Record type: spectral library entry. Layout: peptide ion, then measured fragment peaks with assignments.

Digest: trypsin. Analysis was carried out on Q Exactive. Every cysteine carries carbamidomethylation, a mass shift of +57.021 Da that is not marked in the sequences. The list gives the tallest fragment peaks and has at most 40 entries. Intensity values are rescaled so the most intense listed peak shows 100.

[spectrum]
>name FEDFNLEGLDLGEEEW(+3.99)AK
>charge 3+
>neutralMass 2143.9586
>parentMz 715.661
mass/charge,relative abundance,ion
130.086,14,y1-NH3
133.086,71,
136.076,27,
143.118,30,internal GL-CO
147.113,25,y1
171.113,23,internal GL
175.119,30,
177.112,17,
185.128,18,
187.071,19,internal EG
201.123,38,y2-NH3
215.139,18,internal LE-CO
218.150,13,y2
219.174,19,
228.134,13,internal NL
229.118,18,internal LD
243.134,14,internal LE
249.123,18,a2
262.118,12,internal FN
286.139,28,internal GLD
300.155,15,internal LEG
302.771,14,
377.146,11,internal DFN
391.197,12,y3-NH3
392.146,14,b3
408.223,12,y3
537.267,16,y4
574.253,13,
653.257,16,b5
666.307,25,y5
766.340,16,b6
784.470,20,
785.470,32,
795.350,20,y6
834.363,13,y7-H2O
852.372,100,y7
884.535,12,
965.455,22,y8
985.587,18,
1080.478,29,y9
Probability: 0.90

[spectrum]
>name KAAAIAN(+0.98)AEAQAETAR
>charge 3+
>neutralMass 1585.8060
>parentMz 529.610
mass/charge,relative abundance,ion
130.086,35,
130.106,18,
136.076,63,
143.118,24,
147.113,41,
157.133,18,
173.128,21,
174.055,26,
175.119,100,y1
185.165,19,
201.087,14,
201.123,29,
213.086,11,
214.941,45,
215.138,27,
228.134,12,
229.118,18,
240.134,13,
272.171,12,
274.187,34,
347.203,15,y3
442.288,16,
455.297,11,b5
472.288,29,
476.246,19,y4
520.292,13,
533.269,10,
547.284,38,y5
600.380,15,
641.362,20,b7
675.339,25,y6
679.862,12,
680.361,12,
702.339,40,
704.317,20,
712.397,12,b8
746.381,17,y7
770.484,23,
841.444,21,b9
867.384,21,
Probability: 0.98